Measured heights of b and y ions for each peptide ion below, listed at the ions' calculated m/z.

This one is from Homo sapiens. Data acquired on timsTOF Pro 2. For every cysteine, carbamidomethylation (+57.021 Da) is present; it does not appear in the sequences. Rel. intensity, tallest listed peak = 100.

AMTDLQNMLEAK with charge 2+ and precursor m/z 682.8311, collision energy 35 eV
218.150	77	y2
304.133	29	b3
460.277	17	y4
591.317	91	y5
705.360	100	y6
833.419	85	y7
946.503	76	y8
1061.530	31	y9
1162.577	37	y10

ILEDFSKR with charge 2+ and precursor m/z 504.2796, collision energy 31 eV
390.246	100	y3
537.314	51	y4
652.341	36	y5
781.384	60	y6
894.468	73	y7

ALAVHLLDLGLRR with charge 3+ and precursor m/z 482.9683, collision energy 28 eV
256.166	6	b3
307.708	100	y5++
355.234	13	b4
365.222	20	y6++
478.306	58	y8++
492.293	11	b5
501.326	13	y4
546.835	10	y9++
596.370	39	y10++
605.377	17	b6
614.410	28	y5
631.888	10	y11++
718.461	25	b7
729.437	29	y6
842.521	10	y7
955.605	13	y8
1092.664	5	y9

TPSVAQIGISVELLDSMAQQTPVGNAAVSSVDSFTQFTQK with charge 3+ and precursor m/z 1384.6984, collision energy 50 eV
697.388	25	b7
867.493	55	b9
991.995	92	y19++
1042.518	20	y20++
1101.521	45	y9
1106.548	43	y21++
1287.622	100	y11
1374.654	53	y12

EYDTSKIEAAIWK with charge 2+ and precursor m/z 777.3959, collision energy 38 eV
333.192	95	y2
408.140	19	b3
446.276	89	y3
509.188	96	b4
517.313	19	y4
588.350	100	y5
596.220	19	b5
717.393	47	y6
830.477	18	y7
837.399	86	b7
966.441	86	b8
1037.479	89	b9
1045.604	70	y9
1146.652	58	y10
1221.600	47	b11
1261.679	19	y11
1407.679	58	b12

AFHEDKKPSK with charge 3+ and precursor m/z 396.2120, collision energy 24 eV
234.145	43	y2
331.198	68	y3
356.172	100	b3
428.719	50	b7++
459.293	15	y4
477.246	27	b8++
484.762	82	y8++
485.214	21	b4
520.762	47	b9++
558.296	55	y9++
587.388	72	y5
600.241	21	b5
702.414	53	y6
728.336	34	b6
831.457	42	y7

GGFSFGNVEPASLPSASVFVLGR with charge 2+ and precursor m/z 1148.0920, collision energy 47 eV
345.224	14	y3
591.361	100	y5
777.462	30	y7
895.394	16	b9
1032.584	42	y10
1145.668	38	y11
1303.737	19	y13
1400.790	55	y14

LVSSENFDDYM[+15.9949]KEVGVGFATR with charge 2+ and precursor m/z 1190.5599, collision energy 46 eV
551.294	100	y5
707.383	50	y7
892.405	100	b8
1007.432	46	b9
1063.589	58	y10
1317.530	98	b11
1673.736	23	b14

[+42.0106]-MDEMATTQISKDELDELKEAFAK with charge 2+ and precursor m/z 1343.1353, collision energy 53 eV
365.218	50	y3
418.128	56	b3
436.255	41	y4
565.298	46	y5
620.205	85	b5
721.253	100	b6
935.520	39	y8
1393.597	44	b12

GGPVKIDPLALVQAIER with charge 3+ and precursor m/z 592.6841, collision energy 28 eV
304.162	28	y2
311.171	35	b4
358.208	67	y6++
417.246	84	y3
439.261	85	b9++
439.266	33	b5
474.779	44	b10++
488.283	89	y4
552.350	41	b6
580.856	91	b12++
616.341	100	y5
667.377	36	b7
715.410	75	y6
764.430	31	b8
877.514	15	b9
899.531	13	y8
948.551	35	b10
1012.615	28	y9
1061.635	33	b11